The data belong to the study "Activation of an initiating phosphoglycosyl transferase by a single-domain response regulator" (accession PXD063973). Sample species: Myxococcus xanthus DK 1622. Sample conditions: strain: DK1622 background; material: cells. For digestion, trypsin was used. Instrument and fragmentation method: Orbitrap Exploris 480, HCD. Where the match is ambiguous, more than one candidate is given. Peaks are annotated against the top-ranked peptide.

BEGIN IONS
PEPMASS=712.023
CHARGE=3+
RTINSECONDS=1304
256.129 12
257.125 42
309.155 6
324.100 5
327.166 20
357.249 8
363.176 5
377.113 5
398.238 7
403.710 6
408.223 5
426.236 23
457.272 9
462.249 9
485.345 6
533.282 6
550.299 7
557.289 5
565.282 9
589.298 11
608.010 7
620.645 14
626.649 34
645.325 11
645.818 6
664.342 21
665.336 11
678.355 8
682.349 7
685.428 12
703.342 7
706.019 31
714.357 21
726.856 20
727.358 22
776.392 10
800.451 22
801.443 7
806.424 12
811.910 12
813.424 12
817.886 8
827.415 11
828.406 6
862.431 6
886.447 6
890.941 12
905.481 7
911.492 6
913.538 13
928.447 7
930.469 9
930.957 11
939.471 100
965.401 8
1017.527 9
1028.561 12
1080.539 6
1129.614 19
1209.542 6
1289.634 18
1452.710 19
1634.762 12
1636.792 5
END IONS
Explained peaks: 357.249 = y3; 485.345 = y4; 685.428 = y6; 800.451 = y7; 913.538 = y8; 457.272 = y8²⁺; 1028.561 = y9; 1129.614 = y10; 1289.634 = y11; 645.325 = y11²⁺; 1452.710 = y12; 726.856 = y12²⁺; 776.392 = y13²⁺; 811.910 = y14²⁺; 862.431 = y15²⁺; 890.941 = y16²⁺; 939.471 = y17²⁺; 626.649 = y17³⁺; 257.125 = b2; 682.349 = b7; 930.469 = y17-H2O²⁺; 930.957 = y17-NH3²⁺; 664.342 = b7-H2O; 827.415 = b8-H2O; 706.019 = prec-H2O³⁺; 256.129 = int. PGT; 324.100 = int. YC(+57.02); 327.166 = int. PGTA; 377.113 = int. C(+57.02)TD; 426.236 = int. PGTAV; 589.298 = int. PGTAVY; 727.358 = y12²⁺ isotope
Putative peptide: QQPGTAVYC(+57.02)TDLDAEKLPK
P(correct): 99%
Mods: carbamidomethylation on C9
Calculated mass: 2133.0412 Da
Bond coverage: 14 of 18
Protein's organism: Myxococcus xanthus
Measured neutral mass: 2133.047 Da
Order not fixed by the main ion series: A14-E15, L17-K19